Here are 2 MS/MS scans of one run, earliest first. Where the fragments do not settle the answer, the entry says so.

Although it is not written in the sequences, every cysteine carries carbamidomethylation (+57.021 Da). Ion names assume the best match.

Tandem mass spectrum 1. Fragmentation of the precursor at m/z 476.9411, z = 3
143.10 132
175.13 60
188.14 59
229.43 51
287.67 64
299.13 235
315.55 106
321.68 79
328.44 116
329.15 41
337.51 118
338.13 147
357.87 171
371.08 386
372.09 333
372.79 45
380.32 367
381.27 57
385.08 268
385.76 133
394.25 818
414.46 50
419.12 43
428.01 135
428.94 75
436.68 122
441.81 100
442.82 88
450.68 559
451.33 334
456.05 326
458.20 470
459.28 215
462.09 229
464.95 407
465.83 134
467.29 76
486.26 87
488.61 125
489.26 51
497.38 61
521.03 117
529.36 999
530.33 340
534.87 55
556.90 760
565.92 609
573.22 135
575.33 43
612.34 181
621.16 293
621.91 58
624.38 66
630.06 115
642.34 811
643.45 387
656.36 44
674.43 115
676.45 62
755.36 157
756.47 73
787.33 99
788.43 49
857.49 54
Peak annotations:
  529.36 y5+
  642.34 y6+
  321.68 y6++
  755.36 y7+
  338.13 b6++
  787.33 b7+
  394.25 b7++
  450.68 b8++
  385.08 b7-H2O++
  441.81 b8-H2O++
  428.01 y8++ or b4-H2O+
  530.33 y5+ isotope
  643.45 y6+ isotope
  756.47 y7+ isotope
  788.43 b7+ isotope
Sequence: SPCTEVLLVGILK
Match probability: 30%

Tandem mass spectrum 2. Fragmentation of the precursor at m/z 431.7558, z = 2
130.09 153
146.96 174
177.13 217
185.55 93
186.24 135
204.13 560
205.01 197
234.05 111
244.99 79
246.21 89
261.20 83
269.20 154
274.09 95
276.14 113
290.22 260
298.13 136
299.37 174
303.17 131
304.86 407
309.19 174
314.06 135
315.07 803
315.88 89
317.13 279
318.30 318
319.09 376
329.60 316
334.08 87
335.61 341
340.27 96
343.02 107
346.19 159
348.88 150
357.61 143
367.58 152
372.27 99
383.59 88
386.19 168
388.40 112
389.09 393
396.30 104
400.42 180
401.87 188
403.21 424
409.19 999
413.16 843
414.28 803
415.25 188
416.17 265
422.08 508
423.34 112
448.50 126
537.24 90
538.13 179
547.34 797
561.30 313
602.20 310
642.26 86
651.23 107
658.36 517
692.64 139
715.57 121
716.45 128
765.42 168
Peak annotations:
  146.96 y1+
  204.13 y2+
  319.09 y3+
  403.21 y7++
  318.30 b3+
  716.45 b7+
  130.09 y1-NH3+
  290.22 a3+
Sequence: GLFIIDGK
Match probability: 75%

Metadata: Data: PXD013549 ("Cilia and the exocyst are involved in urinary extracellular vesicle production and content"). The sample is from Canis lupus familiaris. Recorded for this sample: strain: MDCK; material: extracellular vesicles from conditioned medium; medium: MEM with 5% exosome-depleted FBS; extract: ultracentrifugation pellet, tryptic digest. The digest was prepared with trypsin. The spectra were recorded on LTQ Orbitrap Elite. MS2 resolution: low (0.5 m/z tolerance).